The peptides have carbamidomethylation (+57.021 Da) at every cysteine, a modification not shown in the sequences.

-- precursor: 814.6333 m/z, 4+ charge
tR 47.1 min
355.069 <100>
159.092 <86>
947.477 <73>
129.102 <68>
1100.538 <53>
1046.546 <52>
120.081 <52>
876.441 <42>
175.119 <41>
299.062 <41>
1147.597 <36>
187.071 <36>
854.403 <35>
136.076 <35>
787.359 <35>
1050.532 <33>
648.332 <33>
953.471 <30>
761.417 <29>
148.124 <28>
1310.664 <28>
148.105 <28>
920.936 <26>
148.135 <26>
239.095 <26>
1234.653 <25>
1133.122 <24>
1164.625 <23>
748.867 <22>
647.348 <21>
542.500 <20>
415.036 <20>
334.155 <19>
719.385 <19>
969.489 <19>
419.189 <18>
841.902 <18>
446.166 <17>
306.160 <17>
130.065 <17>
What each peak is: 120.08 is imm(F), 136.08 is imm(Y), 159.09 is imm(W), 175.12 is y1, 187.07 is GE internal, 306.16 is FW-CO internal, 334.16 is FW internal, 419.19 is y3, 648.33 is y5, 748.87 is y13++, 761.42 is y6, 841.90 is y15++, 854.40 is b9, 876.44 is y7, 920.94 is y17++, 947.48 is y8, 953.47 is b10, 1046.55 is y9, 1100.54 is b11, 1147.60 is y10, 1310.66 is y11
Shortlist:
* AAGEKPENGVFWESAGEGEYTVADITKEDR (99%)
Modified residues: none | Formula: C141H211N37O52 | Calculated monoisotopic mass: 3254.5004 Da | Precursor error: +1.1 ppm | Cleavages seen: 15 of 29 | Protein match: Chaperone protein HtpG (htpG, P0A6Z5) | Position in protein: 143-172 | Species: Escherichia coli | Measured neutral mass: 3254.504 Da | Residues whose order the peaks leave open: A1-G9, W12-E13, S14-A15, G16-E17, G18-E19, T26-K27, E28-D29

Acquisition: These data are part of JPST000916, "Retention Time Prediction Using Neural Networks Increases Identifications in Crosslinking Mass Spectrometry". Species of origin: Escherichia coli. The sample: material: Fanconi anaemia monoubiquitin ligase complex; extract: SCX fractionation; fraction: SCX 25 to 28. Proteins were cut into peptides with trypsin. Analysis was carried out on Q Exactive.